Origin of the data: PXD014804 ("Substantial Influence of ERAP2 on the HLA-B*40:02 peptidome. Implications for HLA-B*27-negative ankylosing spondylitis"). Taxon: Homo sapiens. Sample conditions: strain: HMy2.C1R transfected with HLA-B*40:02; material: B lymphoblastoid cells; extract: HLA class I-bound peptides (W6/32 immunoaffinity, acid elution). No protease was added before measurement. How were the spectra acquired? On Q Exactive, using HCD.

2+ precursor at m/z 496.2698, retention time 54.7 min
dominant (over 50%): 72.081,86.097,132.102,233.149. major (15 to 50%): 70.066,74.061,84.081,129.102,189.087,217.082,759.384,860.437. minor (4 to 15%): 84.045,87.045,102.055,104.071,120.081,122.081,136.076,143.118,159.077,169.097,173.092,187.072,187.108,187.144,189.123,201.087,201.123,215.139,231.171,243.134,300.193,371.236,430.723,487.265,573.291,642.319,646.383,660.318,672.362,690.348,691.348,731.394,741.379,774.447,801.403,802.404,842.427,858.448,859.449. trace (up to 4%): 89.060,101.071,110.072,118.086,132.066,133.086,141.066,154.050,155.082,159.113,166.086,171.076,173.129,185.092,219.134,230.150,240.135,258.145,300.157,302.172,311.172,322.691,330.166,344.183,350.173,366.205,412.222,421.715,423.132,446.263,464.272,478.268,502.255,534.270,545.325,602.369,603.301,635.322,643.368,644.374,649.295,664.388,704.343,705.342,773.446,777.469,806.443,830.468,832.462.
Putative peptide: KELSDSVTL [confident, 99%]
Elemental formula: C42H74N10O17
Calculated monoisotopic mass: 990.5233 Da
Precursor error: +1.7 ppm
Explained intensity: 61%
Bonds covered: 7 of 8
Taxon: Homo sapiens
Precursor neutral mass: 990.525 Da
Order not fixed by the main ion series: K1-E2
Assignments:
86.097 → imm L/I
132.102 → y1
72.081 → imm V
233.149 → y2
74.061 → imm T
759.384 → b7
84.081 → imm K-NH3
860.437 → b8
741.379 → b7-H2O
660.318 → b6
215.139 → y2-H2O
102.055 → imm E
842.427 → b8-H2O
187.108 → internal-SV
573.291 → b5
430.723 → b8++
169.097 → internal-SV-H2O
731.394 → a7
642.319 → b6-H2O
487.265 → parent-H2O++
243.134 → internal-EL
84.045 → imm E-H2O
371.236 → b3
201.123 → internal-LS
159.113 → internal-SV-CO
258.145 → b2
330.166 → internal-ELS
240.135 → b2-H2O
534.270 → y5
421.715 → b8-H2O++
173.129 → internal-LS-CO
230.150 → a2
603.301 → y6-H2O